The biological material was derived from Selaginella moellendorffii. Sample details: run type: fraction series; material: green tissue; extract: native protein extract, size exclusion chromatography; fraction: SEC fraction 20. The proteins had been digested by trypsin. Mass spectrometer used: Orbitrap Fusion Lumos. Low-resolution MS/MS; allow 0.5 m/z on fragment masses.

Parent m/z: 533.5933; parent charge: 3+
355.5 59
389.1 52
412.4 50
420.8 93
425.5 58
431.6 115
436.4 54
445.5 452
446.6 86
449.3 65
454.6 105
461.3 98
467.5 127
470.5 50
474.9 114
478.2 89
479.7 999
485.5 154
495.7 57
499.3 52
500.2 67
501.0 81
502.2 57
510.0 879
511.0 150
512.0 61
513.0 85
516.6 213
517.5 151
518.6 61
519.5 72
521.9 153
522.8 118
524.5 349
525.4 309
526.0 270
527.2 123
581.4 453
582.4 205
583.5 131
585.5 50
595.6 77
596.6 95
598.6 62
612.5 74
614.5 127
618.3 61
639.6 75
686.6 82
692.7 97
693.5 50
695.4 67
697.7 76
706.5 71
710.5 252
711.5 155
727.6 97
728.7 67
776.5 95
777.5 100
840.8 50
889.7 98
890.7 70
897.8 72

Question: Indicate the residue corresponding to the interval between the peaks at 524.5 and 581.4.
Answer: Taking the difference yields 56.9, in agreement with glycine (G), residue mass 57.0.

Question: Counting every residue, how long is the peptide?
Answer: 13 amino acid residues.

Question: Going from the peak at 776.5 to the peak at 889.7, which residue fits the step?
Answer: The gap is 113.2, which matches leucine or isoleucine (L/I), residue mass 113.1.

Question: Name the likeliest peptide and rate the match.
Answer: RM[Oxidation]PLDFLEGDSFR
Posterior probability: 0.95
Competing matches: n/a

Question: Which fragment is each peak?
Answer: 524.5 -> y4 | 581.4 -> y5 | 710.5 -> y6 | 412.4 -> y7²⁺ | 776.5 -> b6 | 889.7 -> b7 | 445.5 -> b7²⁺ | 510.0 -> b8²⁺ | 612.5 -> b5-NH3 | 501.0 -> b8-H2O²⁺ | 582.4 -> y5 M+1 | 890.7 -> b7 M+1

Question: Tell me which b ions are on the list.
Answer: b6, b7 and b8.

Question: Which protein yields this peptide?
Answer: Uncharacterized protein (SELMODRAFT_94950, D8RJ94), residues 304 to 316 (shared; other genes: 1).

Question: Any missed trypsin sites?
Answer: No cut occurred after R1, so the count is 1.